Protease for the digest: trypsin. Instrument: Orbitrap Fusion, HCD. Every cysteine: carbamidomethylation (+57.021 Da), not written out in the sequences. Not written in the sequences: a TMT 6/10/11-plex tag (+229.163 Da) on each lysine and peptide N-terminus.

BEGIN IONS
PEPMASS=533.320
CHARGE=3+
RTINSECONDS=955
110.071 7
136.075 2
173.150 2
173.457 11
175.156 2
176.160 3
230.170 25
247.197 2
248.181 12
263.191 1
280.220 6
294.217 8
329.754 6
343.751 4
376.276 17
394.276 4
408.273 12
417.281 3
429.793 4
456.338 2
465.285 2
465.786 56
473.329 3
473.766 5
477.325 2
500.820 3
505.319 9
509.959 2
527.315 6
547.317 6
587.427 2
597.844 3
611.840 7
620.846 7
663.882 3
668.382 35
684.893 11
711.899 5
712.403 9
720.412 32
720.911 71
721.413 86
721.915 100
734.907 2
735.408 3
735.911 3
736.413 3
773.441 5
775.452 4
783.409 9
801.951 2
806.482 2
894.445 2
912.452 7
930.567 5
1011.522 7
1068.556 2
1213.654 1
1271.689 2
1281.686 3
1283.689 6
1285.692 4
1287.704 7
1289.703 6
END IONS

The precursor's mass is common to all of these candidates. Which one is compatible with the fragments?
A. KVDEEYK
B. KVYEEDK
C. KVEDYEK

Answer: C (KVEDYEK). Matching b and y ions: 10 for A, 7 for B and 14 for C.

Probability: 0.99
Peak annotations: y1 376.276; y2 505.319; y3 668.382; y4 783.409; y5 912.452; y6 1011.522; b1 587.427; b1++ 294.217; b2++ 343.751; b3++ 408.273; b4 930.567; b4++ 465.786; b5++ 547.317; b6++ 611.840; y5-H2O 894.445; p-H2O+++ 527.315; imm. Y 136.075; cleaved tag 230.170